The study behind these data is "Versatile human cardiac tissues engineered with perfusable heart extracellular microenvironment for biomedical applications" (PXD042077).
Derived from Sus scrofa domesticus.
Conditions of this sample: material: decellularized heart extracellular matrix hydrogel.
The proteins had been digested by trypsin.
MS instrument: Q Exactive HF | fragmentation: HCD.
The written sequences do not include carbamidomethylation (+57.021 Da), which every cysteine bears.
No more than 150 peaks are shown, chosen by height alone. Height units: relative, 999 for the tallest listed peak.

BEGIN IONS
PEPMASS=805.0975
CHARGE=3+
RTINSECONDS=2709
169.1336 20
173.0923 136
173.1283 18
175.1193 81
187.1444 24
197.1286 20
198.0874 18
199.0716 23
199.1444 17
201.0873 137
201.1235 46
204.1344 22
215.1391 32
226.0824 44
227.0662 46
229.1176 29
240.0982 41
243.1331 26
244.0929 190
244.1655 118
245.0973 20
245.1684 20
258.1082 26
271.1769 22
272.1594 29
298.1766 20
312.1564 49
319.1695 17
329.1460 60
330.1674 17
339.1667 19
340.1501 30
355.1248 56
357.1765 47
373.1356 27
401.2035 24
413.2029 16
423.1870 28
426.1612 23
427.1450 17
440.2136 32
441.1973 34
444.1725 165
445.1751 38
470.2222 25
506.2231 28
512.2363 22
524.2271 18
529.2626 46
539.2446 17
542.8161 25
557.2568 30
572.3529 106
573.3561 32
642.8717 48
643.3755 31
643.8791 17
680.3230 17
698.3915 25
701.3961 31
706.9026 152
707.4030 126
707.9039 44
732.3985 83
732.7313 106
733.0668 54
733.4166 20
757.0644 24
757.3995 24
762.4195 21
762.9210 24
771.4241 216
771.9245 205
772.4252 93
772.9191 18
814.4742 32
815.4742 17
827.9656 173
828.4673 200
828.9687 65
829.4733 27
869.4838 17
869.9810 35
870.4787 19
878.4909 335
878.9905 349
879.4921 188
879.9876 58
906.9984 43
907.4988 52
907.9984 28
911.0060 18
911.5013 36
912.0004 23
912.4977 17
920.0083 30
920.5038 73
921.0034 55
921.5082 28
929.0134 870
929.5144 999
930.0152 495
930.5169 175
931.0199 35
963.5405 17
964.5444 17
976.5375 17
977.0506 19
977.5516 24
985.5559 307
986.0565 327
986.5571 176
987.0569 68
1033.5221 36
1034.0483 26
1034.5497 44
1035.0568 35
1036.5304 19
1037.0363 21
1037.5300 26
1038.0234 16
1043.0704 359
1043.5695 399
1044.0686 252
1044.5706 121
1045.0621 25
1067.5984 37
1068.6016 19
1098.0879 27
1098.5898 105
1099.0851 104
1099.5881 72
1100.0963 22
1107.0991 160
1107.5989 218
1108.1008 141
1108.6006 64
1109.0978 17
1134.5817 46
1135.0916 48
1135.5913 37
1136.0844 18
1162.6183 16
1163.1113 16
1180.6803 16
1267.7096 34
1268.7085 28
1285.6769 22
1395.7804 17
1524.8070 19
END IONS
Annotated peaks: 175.1193 [y1]; 572.3529 [y5]; 701.3961 [y6]; 814.4742 [y7]; 542.8161 [y9++]; 642.8717 [y11++]; 706.9026 [y12++]; 771.4241 [y13++]; 827.9656 [y14++]; 878.4909 [y15++]; 929.0134 [y16++]; 985.5559 [y17++]; 1043.0704 [y18++]; 1107.0991 [y19++]; 201.0873 [b2]; 329.1460 [b3]; 444.1725 [b4]; 557.2568 [b5]; 271.1769 [y2-NH3]; 1067.5984 [y9-NH3]; 1180.6803 [y10-NH3]; 1267.7096 [y11-NH3]; 1395.7804 [y12-NH3]; 698.3915 [y12-NH3++]; 1524.8070 [y13-NH3]; 762.4195 [y13-H2O++]; 869.4838 [y15-H2O++]; 869.9810 [y15-NH3++]; 920.0083 [y16-H2O++]; 920.5038 [y16-NH3++]; 1034.5497 [y18-NH3++]; 1098.0879 [y19-H2O++]; 1098.5898 [y19-NH3++]; 1162.6183 [y20-H2O++]; 426.1612 [b4-H2O]; 427.1450 [b4-NH3]; 539.2446 [b5-H2O]; 173.0923 [a2]; 529.2626 [a5]; 173.1283 [internal-SI-CO]; 187.1444 [internal-IT-CO]; 197.1286 [internal-IT-H2O]; 201.1235 [internal-SI]; 215.1391 [internal-IT]; 229.1176 [internal-DI]; 240.0982 [internal-EQ-H2O]; 243.1331 [internal-LE]; 244.0929 [internal-QD]; 258.1082 [internal-EQ]; 312.1564 [internal-DIT-H2O]; 330.1674 [internal-DIT]; 355.1248 [internal-EQD-H2O]; 357.1765 [internal-QDI]; 373.1356 [internal-EQD]; 245.0973 [internal-QD M+1]; 445.1751 [b4 M+1]; 573.3561 [y5 M+1]; 643.3755 [y11++ M+1]; 643.8791 [y11++ M+2]; 707.4030 [y12++ M+1]; 707.9039 [y12++ M+2]; 762.9210 [y13-H2O++ M+1]; 771.9245 [y13++ M+1]; 772.4252 [y13++ M+2]; 815.4742 [y7 M+1]; 828.4673 [y14++ M+1]; 828.9687 [y14++ M+2]; 829.4733 [y14++ M+3]; 870.4787 [y15-NH3++ M+1]; 878.9905 [y15++ M+1]; 879.4921 [y15++ M+2]; 879.9876 [y15++ M+3]; 921.0034 [y16-NH3++ M+1]; 921.5082 [y16-NH3++ M+2]; 929.5144 [y16++ M+1]; 930.0152 [y16++ M+2]; 930.5169 [y16++ M+3]; 986.0565 [y17++ M+1]; 986.5571 [y17++ M+2]; 987.0569 [y17++ M+3]; 1035.0568 [y18-NH3++ M+1]; 1043.5695 [y18++ M+1]; 1044.0686 [y18++ M+2]; 1044.5706 [y18++ M+3]; 1068.6016 [y9-NH3 M+1]; 1099.0851 [y19-NH3++ M+1]; 1099.5881 [y19-NH3++ M+2]; 1100.0963 [y19-NH3++ M+3]; 1107.5989 [y19++ M+1]; 1108.1008 [y19++ M+2]; 1108.6006 [y19++ M+3]; 1163.1113 [y20-H2O++ M+1]; 1268.7085 [y11-NH3 M+1]
Peptide: AEQDITTLEQSINRLEGQVLR (high)
Chemical formula: C101H173N31O37
Calculated monoisotopic mass: 2412.2609 Da
Neutral mass: 2412.271 Da
Residues whose order the peaks leave open: A1-E2, S11-I12, N13-R14, G17-L20